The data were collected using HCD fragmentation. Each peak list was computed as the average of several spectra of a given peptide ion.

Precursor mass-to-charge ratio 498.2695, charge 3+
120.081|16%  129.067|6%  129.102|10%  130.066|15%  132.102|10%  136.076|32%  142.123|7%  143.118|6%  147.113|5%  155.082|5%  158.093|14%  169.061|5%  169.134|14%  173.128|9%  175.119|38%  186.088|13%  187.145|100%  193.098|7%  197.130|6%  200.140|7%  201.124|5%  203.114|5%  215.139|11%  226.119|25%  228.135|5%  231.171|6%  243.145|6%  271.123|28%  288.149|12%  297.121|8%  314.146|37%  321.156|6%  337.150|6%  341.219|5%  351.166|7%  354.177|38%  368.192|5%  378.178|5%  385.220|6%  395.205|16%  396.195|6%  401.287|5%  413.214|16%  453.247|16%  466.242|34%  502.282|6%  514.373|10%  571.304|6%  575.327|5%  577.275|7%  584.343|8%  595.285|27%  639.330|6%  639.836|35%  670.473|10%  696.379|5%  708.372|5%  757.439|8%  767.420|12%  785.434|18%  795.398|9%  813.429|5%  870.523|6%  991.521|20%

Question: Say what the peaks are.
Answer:
y1 +R 175.119
y3 +GY 395.205
y4 +A 466.242
y5 +E 595.285
y6 +I 708.372
y7 +S 795.398
y9 +PV 991.521
y11^2+ +MR 639.836
y12^2+ +I 696.379
b2 +TI 215.139
b4 +MR 502.282
b7 +PVS 785.434
y1-NH3 158.093
y2-NH3 321.156
y3-NH3 378.178
y5-H2O 577.275
b2-H2O 197.130
b7-H2O 767.420
a2 187.145
a7 757.439
internal-AG 129.067
internal-SI-CO 173.128
internal-SI 201.124
internal-MR 288.149
Y immonium 136.076

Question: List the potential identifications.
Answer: TIMRPVSIEAGYR
Reliability: high